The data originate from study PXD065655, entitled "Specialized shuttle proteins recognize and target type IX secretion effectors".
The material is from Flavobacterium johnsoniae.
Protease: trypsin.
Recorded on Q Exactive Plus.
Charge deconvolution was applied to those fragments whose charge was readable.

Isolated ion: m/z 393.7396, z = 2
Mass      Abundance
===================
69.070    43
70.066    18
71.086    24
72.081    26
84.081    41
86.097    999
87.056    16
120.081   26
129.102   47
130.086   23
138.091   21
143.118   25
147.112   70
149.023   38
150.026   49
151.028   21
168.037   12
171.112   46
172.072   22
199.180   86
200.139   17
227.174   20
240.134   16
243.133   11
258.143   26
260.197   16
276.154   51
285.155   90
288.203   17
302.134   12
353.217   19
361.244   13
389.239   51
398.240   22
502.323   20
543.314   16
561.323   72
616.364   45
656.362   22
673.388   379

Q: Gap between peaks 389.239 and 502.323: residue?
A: The two peaks differ by 113.084; this matches leucine or isoleucine (L/I), residue mass 113.084.

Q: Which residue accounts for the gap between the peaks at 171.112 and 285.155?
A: Here the gap is 114.043, a match for asparagine (N) with its residue mass of 114.043.

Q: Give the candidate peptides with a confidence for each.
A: IGNLLEK
Confidence: high
Lower-ranked matches: none

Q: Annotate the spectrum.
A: 84.081 imm K-NH3, 86.097 imm L/I, 87.056 imm N, 129.102 y1-H2O, 130.086 y1-NH3, 143.118 a2, 147.112 y1, 171.112 b2, 172.072 int(GN), 199.180 int(LL-CO), 227.174 int(LL), 243.133 int(LE), 258.143 y2-H2O, 276.154 y2, 285.155 b3, 389.239 y3, 398.240 b4, 502.323 y4, 616.364 y5, 656.362 y6-NH3, 673.388 y6

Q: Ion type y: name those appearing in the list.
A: y1, y2, y3, y4, y5 and y6.

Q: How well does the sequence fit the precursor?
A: Using the theoretical m/z of 393.7396, one obtains an error of -0.1 ppm.